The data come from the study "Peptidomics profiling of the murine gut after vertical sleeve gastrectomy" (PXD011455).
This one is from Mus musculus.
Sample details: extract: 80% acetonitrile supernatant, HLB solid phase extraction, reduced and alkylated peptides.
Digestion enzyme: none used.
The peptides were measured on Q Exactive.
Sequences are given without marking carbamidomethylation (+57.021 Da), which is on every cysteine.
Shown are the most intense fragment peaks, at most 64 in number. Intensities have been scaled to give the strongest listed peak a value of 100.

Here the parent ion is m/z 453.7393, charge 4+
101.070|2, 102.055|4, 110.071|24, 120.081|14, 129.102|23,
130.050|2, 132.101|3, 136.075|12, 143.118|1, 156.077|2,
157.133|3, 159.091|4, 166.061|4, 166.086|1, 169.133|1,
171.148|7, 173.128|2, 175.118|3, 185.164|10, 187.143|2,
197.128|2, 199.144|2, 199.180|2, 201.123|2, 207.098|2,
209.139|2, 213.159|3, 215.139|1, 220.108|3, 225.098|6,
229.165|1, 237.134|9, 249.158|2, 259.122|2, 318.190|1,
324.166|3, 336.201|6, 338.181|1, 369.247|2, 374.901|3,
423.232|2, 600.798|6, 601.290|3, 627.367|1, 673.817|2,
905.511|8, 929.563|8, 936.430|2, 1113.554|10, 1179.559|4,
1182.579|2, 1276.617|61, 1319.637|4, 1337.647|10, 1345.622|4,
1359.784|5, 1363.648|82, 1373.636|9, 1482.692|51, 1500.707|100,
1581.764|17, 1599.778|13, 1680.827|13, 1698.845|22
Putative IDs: {"IVVHSPSRPWWERY": "99%"}
Mods: none
Elemental formula: C86H122N24O20
Monoisotopic mass: 1810.9267 Da
Matched intensity: 75%
Annotation:
101.070|2 unassigned, 102.055|4 imm. E, 110.071|24 imm. H, 120.081|14 unassigned, 129.102|23 unassigned,
130.050|2 unassigned, 132.101|3 unassigned, 136.075|12 imm. Y, 143.118|1 unassigned, 156.077|2 unassigned,
157.133|3 unassigned, 159.091|4 imm. W, 166.061|4 unassigned, 166.086|1 unassigned, 169.133|1 unassigned,
171.148|7 int. VV-CO, 173.128|2 unassigned, 175.118|3 unassigned, 185.164|10 a2, 187.143|2 unassigned,
197.128|2 unassigned, 199.144|2 int. VV, 199.180|2 unassigned, 201.123|2 unassigned, 207.098|2 unassigned,
209.139|2 int. VH-CO, 213.159|3 b2, 215.139|1 unassigned, 220.108|3 unassigned, 225.098|6 int. HS,
229.165|1 unassigned, 237.134|9 int. VH, 249.158|2 unassigned, 259.122|2 unassigned, 318.190|1 unassigned,
324.166|3 int. VHS, 336.201|6 int. VVH, 338.181|1 y2, 369.247|2 unassigned, 374.901|3 unassigned,
423.232|2 int. VVHS, 600.798|6 unassigned, 601.290|3 unassigned, 627.367|1 unassigned, 673.817|2 y10-NH3 2+,
905.511|8 unassigned, 929.563|8 unassigned, 936.430|2 y6, 1113.554|10 unassigned, 1179.559|4 y8,
1182.579|2 unassigned, 1276.617|61 y9, 1319.637|4 unassigned, 1337.647|10 unassigned, 1345.622|4 unassigned,
1359.784|5 unassigned, 1363.648|82 y10, 1373.636|9 unassigned, 1482.692|51 y11-H2O, 1500.707|100 y11,
1581.764|17 y12-H2O, 1599.778|13 y12, 1680.827|13 y13-H2O, 1698.845|22 y13